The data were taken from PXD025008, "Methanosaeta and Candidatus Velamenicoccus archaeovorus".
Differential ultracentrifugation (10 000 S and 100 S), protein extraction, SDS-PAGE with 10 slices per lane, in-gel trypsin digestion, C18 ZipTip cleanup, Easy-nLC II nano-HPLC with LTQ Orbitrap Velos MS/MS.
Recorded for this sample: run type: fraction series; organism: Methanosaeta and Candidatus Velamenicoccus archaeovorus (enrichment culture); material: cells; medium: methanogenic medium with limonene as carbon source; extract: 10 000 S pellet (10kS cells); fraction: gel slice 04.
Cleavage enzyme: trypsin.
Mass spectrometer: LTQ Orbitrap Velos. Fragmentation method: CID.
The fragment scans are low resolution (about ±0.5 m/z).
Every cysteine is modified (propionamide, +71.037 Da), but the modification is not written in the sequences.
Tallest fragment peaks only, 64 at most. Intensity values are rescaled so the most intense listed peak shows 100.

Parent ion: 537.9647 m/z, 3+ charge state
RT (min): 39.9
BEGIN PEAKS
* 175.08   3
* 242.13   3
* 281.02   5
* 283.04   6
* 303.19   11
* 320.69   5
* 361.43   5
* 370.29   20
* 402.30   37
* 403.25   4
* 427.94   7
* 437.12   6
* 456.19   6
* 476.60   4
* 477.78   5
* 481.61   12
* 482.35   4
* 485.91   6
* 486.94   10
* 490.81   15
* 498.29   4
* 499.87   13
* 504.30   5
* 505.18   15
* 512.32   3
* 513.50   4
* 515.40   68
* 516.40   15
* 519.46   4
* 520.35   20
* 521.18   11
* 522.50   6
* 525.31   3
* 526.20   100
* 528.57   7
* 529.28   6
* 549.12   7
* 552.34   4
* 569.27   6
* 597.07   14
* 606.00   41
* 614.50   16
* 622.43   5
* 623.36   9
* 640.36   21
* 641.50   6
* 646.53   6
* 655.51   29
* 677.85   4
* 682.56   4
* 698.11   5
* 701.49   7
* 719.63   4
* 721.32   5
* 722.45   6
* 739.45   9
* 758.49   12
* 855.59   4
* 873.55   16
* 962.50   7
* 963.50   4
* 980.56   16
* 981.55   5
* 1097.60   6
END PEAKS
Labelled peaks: 175.08 = y1+ +R, 303.19 = y2+ +Q, 402.30 = y3+ +V, 515.40 = y4+ +I, 614.50 = y5+ +V, 701.49 = y6+ +S, 758.49 = y7+ +G, 873.55 = y8+ +D, 486.94 = y9++ +V, 522.50 = y10++ +A, 242.13 = b2+ +QL, 498.29 = b5+ +AAN, 569.27 = b6+ +A, 640.36 = b7+ +A, 739.45 = b8+ +V, 370.29 = b8++, 427.94 = b9++ +D, 499.87 = b11++ +GS, 1097.60 = b12+ +V, 606.00 = b13++ +I, 655.51 = b14++ +V, 719.63 = b15++ +Q, 552.34 = b6-NH3+, 622.43 = b7-H2O+, 623.36 = b7-NH3+, 722.45 = b8-NH3+, 980.56 = b11-H2O+, 490.81 = b11-H2O++, 597.07 = b13-H2O++, 403.25 = y3+ isotope, 516.40 = y4+ isotope, 641.50 = b7+ isotope
Putative peptide: QLAANAAVDGSVIVQR
Confidence: confident
Chemical formula: C68H118N22O23
Calculated monoisotopic mass: 1610.8740 Da
Mass error: -1.1 ppm
Intensity explained: 60%
Bond coverage: 12 of 15
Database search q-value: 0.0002
Precursor neutral mass: 1610.872 Da